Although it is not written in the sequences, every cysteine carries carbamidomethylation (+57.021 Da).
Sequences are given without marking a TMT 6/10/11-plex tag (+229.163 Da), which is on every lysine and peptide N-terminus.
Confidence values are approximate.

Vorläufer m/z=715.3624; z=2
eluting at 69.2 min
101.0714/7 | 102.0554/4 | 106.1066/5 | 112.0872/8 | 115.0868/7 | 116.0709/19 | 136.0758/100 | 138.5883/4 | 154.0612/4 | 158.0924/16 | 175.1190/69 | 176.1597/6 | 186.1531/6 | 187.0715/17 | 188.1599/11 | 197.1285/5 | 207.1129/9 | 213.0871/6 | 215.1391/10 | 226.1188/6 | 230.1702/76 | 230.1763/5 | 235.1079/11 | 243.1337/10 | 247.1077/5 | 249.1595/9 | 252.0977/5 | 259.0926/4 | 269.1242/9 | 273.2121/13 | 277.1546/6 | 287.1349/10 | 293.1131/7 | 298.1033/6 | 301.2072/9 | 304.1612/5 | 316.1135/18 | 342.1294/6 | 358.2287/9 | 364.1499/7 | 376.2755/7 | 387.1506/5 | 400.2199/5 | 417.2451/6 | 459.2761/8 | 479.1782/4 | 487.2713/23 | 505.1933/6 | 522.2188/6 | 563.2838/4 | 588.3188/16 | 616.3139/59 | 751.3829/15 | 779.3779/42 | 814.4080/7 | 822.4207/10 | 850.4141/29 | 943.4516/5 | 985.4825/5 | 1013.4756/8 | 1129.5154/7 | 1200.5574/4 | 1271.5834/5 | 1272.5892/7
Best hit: AGEEYAYLER
Confidence: 99%
Competing matches: none
Chemical formula: C61[13C]4H97N14[15N]O21
Share of listed intensity explained: 81%
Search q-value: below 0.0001
Observed mass: 1428.710 Da
Residues whose order the peaks leave open: none
What each peak is:
101.0714/7 "none" | 102.0554/4 "Imm-E" | 106.1066/5 "none" | 112.0872/8 "Imm-R-NH3" | 115.0868/7 "none" | 116.0709/19 "none" | 136.0758/100 "Imm-Y" | 138.5883/4 "none" | 154.0612/4 "none" | 158.0924/16 "y1-NH3" | 175.1190/69 "y1" | 176.1597/6 "none" | 186.1531/6 "none" | 187.0715/17 "internal GE" | 188.1599/11 "none" | 197.1285/5 "none" | 207.1129/9 "internal YA-CO" | 213.0871/6 "none" | 215.1391/10 "internal LE-CO" | 226.1188/6 "none" | 230.1702/76 "cleaved tag" | 230.1763/5 "none" | 235.1079/11 "internal YA" | 243.1337/10 "internal LE" | 247.1077/5 "none" | 249.1595/9 "internal YL-CO" | 252.0977/5 "none" | 259.0926/4 "internal EE" | 269.1242/9 "none" | 273.2121/13 "a1" | 277.1546/6 "internal YL" | 287.1349/10 "y2-NH3" | 293.1131/7 "internal EY" | 298.1033/6 "internal GEE-H2O" | 301.2072/9 "b1" | 304.1612/5 "y2" | 316.1135/18 "internal GEE" | 342.1294/6 "none" | 358.2287/9 "b2" | 364.1499/7 "internal EYA" | 376.2755/7 "none" | 387.1506/5 "none" | 400.2199/5 "y3-NH3" | 417.2451/6 "y3" | 459.2761/8 "a3" | 479.1782/4 "internal GEEY" | 487.2713/23 "b3" | 505.1933/6 "none" | 522.2188/6 "none" | 563.2838/4 "y4-NH3" | 588.3188/16 "a4" | 616.3139/59 "b4" | 751.3829/15 "a5" | 779.3779/42 "b5" | 814.4080/7 "y6" | 822.4207/10 "a6" | 850.4141/29 "b6" | 943.4516/5 "y7" | 985.4825/5 "a7" | 1013.4756/8 "b7" | 1129.5154/7 "y9" | 1200.5574/4 "none" | 1271.5834/5 "none" | 1272.5892/7 "none"

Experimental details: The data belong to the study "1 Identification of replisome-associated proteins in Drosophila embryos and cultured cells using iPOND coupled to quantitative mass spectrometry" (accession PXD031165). The sample was sourced from Drosophila melanogaster. The sample: material: whole embryos; time: 3-5 h after egg laying (post-MZT); extract: iPOND streptavidin pull-down of EdU-labelled nascent chromatin; multiplexed conditions: EdU pulse and thymidine chase replicates. The proteins were cleaved with trypsin. The method of fragmentation was HCD.